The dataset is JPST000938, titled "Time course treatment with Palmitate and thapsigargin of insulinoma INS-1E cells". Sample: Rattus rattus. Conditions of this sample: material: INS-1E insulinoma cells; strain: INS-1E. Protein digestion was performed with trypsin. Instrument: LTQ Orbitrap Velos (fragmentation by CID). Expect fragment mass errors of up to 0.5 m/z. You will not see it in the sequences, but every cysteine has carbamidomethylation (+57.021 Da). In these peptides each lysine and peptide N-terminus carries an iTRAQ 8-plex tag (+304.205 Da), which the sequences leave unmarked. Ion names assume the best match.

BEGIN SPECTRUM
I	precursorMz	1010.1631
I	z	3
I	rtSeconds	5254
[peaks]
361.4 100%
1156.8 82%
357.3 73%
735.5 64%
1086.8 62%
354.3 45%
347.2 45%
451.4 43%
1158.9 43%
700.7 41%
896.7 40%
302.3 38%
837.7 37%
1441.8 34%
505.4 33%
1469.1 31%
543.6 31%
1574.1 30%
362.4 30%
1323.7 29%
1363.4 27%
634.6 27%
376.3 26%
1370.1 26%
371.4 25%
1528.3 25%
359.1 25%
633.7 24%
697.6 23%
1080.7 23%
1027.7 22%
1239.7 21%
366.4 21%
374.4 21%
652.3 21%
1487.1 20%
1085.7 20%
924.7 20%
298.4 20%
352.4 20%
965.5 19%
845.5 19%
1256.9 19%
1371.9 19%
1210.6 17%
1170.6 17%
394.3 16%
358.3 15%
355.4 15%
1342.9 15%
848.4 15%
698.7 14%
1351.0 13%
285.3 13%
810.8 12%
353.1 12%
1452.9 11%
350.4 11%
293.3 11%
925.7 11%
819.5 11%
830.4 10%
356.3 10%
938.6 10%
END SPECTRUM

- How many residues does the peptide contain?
  It has 21 residues.

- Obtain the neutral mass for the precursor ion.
  It is 3027.467 Da, since (m/z − 1.00728) × 3 gives that value.

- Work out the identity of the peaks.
  451.4 = y1 +K, 697.6 = y3 +M(ox)V, 810.8 = y4 +I, 1085.7 = y6 +CD, 543.6 = y6^2, 1156.8 = y7 +A, 830.4 = y12^2, 505.4 = b2 +SI, 634.6 = b3 +E, 896.7 = b5 +DF, 1256.9 = b8 +LSC, 1370.1 = b9 +L, 698.7 = y3 isotope

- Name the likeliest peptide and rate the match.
  SIEDFLSCLDSATEACDIM(ox)VK
Certainty: 0.99

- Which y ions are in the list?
  y1, y3, y4, y6, y7 and y12.

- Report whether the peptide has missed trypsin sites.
  Zero missed sites.

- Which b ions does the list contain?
  b2, b3, b5, b8 and b9.